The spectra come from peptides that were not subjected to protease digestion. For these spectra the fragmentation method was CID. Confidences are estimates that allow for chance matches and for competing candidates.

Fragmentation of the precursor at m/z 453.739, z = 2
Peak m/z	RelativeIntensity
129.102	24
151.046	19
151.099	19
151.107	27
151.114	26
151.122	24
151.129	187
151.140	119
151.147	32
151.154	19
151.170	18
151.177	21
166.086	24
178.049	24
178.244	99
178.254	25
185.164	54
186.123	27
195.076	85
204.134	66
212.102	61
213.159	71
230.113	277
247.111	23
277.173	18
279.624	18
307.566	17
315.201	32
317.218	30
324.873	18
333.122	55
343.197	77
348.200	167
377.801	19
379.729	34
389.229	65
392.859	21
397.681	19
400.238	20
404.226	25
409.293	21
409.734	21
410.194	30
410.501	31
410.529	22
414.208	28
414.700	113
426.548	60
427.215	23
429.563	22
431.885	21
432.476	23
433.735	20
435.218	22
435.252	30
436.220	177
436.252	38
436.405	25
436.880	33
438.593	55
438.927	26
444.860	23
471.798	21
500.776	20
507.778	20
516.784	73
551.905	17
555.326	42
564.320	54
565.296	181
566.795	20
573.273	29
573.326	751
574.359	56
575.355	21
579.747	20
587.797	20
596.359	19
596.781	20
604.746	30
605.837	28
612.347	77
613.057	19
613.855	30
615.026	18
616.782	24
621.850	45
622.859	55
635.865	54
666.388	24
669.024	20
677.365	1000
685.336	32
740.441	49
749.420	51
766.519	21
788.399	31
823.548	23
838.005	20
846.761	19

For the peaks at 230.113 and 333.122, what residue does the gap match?
That is a gap of 103.009, so it matches cysteine (C) (residue mass 103.009).

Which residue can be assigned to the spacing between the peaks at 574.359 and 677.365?
Taking the difference yields 103.006, in agreement with cysteine (C), residue mass 103.009.

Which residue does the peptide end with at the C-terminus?
K, lysine.

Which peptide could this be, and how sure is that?
TQCGSLIGK [probable]

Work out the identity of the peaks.
* 204.134 = y2 +GK
* 317.218 = y3 +I
* 574.359 = y6 +GSL
* 677.365 = y7 +C
* 230.113 = b2 +TQ
* 333.122 = b3 +C
* 129.102 = y1-H2O
* 186.123 = y2-H2O
* 788.399 = y8-NH3
* 212.102 = b2-H2O
* 685.336 = b7-H2O

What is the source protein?
Poly(rC)-binding protein 1 (PCBP1, Q15365), residues 107 to 115.

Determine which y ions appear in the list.
y2, y3, y6 and y7.